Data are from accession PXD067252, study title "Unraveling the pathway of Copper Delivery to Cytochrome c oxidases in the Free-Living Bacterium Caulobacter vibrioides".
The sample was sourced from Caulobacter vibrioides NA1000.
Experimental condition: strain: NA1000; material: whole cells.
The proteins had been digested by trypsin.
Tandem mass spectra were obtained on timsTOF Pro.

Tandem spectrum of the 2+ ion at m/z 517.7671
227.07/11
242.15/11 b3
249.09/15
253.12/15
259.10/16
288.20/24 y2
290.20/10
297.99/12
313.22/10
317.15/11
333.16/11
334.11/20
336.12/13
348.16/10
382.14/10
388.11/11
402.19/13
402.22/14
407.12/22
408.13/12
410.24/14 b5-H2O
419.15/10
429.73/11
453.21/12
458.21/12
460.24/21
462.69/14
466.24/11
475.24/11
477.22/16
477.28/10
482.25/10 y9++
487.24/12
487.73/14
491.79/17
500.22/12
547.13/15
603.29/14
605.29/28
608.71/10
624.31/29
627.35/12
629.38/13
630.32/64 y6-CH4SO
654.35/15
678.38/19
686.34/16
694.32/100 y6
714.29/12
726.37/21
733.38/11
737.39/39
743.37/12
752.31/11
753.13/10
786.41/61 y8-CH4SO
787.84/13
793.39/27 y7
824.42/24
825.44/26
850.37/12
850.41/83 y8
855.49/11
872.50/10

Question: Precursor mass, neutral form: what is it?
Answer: That works out to 1033.520 Da: (m/z − 1.00728) × 2.

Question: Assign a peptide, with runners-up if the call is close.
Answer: ALGVSM(+15.99)GDLR, confident, 98%

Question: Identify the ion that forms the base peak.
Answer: m/z 694.32 is labelled y6, which refers to the last 6 residues (SMGDLR), charge 1+.

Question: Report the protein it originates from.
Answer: ABC-type transporter, permease component (CCNA_02172, A0A0H3C964), residues 317 to 326.

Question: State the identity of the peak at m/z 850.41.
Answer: m/z 850.41 = y8; the last 8 residues (GVSMGDLR), charge 1+.

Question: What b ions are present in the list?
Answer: b3.